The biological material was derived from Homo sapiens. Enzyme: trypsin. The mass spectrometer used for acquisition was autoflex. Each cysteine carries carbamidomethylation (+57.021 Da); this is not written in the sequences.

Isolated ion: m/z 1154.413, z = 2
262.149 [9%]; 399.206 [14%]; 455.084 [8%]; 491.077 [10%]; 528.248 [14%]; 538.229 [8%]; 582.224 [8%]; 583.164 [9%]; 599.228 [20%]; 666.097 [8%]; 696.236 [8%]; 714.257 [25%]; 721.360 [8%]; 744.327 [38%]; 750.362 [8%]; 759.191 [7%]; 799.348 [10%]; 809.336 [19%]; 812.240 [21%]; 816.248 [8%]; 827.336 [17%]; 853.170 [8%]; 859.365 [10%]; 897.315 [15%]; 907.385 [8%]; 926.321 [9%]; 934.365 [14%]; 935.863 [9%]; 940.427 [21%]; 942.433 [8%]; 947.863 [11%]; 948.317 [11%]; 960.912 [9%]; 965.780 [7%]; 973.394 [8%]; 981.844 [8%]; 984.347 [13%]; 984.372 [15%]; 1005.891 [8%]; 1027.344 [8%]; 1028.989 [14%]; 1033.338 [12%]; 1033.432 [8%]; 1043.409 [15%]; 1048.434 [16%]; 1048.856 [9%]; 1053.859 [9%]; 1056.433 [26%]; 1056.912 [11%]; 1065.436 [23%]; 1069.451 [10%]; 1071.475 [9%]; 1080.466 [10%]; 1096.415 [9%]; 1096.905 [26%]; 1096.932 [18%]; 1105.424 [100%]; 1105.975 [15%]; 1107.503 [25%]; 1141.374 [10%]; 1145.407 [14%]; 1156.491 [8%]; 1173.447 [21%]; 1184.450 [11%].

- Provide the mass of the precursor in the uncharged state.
  2306.811 Da, i.e. (m/z − 1.00728) × 2.

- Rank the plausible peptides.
  LEGDS(+79.97)DDLLEDS(+79.97)DSEEHSR (confidence 98%)

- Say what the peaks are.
  p-H3PO4++ (1105.424), y6 (744.327), b7-H3PO4 (714.257), b7 (812.240), b9-H3PO4 (940.427), b6-H3PO4 (599.228), b8-H3PO4 (827.336), y17-H3PO4++ (984.372), y9-H3PO4 (1043.409), y3 (399.206), y4 (528.248), p-H2O++ (1145.407), y17++ (1033.338), y9 (1141.374), y7 (859.365), b10-H3PO4 (1069.451), y18-H3PO4++ (1048.856), y2 (262.149)